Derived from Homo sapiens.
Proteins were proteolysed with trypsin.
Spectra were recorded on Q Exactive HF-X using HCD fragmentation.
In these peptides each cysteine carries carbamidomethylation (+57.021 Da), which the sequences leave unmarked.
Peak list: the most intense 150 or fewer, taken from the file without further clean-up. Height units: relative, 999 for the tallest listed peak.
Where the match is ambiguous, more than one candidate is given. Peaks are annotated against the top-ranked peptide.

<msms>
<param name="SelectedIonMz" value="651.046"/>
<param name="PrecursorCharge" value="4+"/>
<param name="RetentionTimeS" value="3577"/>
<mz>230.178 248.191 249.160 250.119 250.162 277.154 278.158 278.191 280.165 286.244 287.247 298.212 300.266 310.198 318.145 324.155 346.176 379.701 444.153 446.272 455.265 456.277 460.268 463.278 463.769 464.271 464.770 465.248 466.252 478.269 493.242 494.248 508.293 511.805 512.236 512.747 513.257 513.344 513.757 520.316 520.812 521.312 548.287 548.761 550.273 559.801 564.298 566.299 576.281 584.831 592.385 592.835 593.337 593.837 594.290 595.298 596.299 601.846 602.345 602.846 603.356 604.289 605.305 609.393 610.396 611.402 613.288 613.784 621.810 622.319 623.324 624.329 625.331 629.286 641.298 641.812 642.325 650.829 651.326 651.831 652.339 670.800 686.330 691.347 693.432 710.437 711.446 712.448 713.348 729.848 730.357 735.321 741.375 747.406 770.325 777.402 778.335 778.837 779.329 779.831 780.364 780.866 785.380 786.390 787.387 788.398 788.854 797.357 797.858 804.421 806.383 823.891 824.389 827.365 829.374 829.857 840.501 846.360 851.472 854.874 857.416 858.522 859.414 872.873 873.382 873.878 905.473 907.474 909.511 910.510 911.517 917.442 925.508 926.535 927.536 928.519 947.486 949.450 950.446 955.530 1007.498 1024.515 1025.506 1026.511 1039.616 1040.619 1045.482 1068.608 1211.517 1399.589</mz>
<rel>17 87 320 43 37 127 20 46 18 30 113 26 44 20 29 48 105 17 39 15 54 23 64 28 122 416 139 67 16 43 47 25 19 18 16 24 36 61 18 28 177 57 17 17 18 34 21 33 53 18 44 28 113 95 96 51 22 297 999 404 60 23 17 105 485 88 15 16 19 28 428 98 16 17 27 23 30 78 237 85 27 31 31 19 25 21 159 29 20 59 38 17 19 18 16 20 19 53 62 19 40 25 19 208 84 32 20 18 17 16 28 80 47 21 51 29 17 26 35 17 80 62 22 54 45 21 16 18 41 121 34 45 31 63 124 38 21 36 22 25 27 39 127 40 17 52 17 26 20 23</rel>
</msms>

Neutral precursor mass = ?
It is 2600.155 Da, since (m/z − 1.00728) × 4 gives that value.

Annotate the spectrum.
y2 = 248.191; y5 = 691.347; y5²⁺ = 346.176; y8 = 949.450; y9²⁺ = 548.761; y10²⁺ = 613.288; y11²⁺ = 670.800; y12²⁺ = 735.321; y13²⁺ = 778.837; y14²⁺ = 829.374; y15²⁺ = 872.873; b2 = 310.198; b4 = 508.293; b5 = 623.324; b6 = 786.390; b7 = 857.416; y2-H2O = 230.178; y8-H3PO4 = 851.472; y10-H3PO4²⁺ = 564.298; y10-H2O²⁺ = 604.289; y11-H3PO4²⁺ = 621.810; y12-H3PO4²⁺ = 686.330; y13-H3PO4²⁺ = 729.848; y13-NH3²⁺ = 770.325; y14-H3PO4²⁺ = 780.364; y15-H3PO4²⁺ = 823.891; y16-H3PO4²⁺ = 859.414; y21-NH3²⁺ = 1211.517; b5-H2O = 605.305; b15-H2O²⁺ = 846.360; y10²⁺+i = 613.784; b5+i = 624.329; b5+2i = 625.331; y14-H3PO4²⁺+i = 780.866; b6+i = 787.387; b6+2i = 788.398; y15-H3PO4²⁺+i = 824.389; y15²⁺+i = 873.382; y15²⁺+2i = 873.878; y8+i = 950.446

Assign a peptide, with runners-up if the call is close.
1. R(+6)FPTDYASTSEDEFGSNR(+6)NS(ph)PK(+4) (prob. 95%)

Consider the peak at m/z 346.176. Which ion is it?
Identity of m/z 346.176: y5²⁺ - the last 5 residues (RNSPK), charge 2+.

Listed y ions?
y2, y5, y8, y9, y10, y11, y12, y13, y14 and y15.